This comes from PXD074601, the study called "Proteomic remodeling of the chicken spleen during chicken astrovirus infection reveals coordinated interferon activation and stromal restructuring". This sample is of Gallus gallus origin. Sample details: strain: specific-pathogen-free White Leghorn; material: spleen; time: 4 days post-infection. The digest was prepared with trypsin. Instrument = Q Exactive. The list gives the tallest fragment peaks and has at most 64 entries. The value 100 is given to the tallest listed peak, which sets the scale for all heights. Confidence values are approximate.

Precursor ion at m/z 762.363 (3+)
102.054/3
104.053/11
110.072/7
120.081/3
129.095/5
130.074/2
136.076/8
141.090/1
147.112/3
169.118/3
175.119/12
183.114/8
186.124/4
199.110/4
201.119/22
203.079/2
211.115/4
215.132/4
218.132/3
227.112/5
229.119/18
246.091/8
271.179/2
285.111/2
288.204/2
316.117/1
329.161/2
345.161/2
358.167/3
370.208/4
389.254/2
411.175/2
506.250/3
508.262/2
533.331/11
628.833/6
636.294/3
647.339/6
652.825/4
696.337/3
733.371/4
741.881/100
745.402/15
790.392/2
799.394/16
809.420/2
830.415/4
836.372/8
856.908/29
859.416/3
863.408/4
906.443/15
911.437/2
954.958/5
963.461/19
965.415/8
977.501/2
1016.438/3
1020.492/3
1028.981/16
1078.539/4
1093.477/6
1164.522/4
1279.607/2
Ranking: {"EVMNVDDPELQRPDEETIR": "99%"}
Mods: none; Neutral mass: 2284.067 Da
Peaks accounted for:
102.054/3 a1
104.053/11 M immonium
110.072/7 unknown
120.081/3 unknown
129.095/5 unknown
130.074/2 unknown
136.076/8 unknown
141.090/1 unknown
147.112/3 unknown
169.118/3 unknown
175.119/12 y1
183.114/8 unknown
186.124/4 y3-H2O²⁺
199.110/4 unknown
201.119/22 unknown
203.079/2 unknown
211.115/4 unknown
215.132/4 unknown
218.132/3 unknown
227.112/5 unknown
229.119/18 b2
246.091/8 internal-MN
271.179/2 y2-NH3
285.111/2 unknown
288.204/2 y2
316.117/1 unknown
329.161/2 unknown
345.161/2 internal-VMN
358.167/3 unknown
370.208/4 unknown
389.254/2 y3
411.175/2 unknown
506.250/3 unknown
508.262/2 y8²⁺
533.331/11 unknown
628.833/6 y10²⁺
636.294/3 unknown
647.339/6 y5
652.825/4 unknown
696.337/3 unknown
733.371/4 y12-NH3²⁺
741.881/100 y12²⁺
745.402/15 unknown
790.392/2 y13-H2O²⁺
799.394/16 y13²⁺
809.420/2 unknown
830.415/4 unknown
836.372/8 unknown
856.908/29 y14²⁺
859.416/3 y7
863.408/4 unknown
906.443/15 y15²⁺
911.437/2 unknown
954.958/5 y16-NH3²⁺
963.461/19 y16²⁺
965.415/8 unknown
977.501/2 unknown
1016.438/3 unknown
1020.492/3 unknown
1028.981/16 y17²⁺
1078.539/4 unknown
1093.477/6 unknown
1164.522/4 unknown
1279.607/2 unknown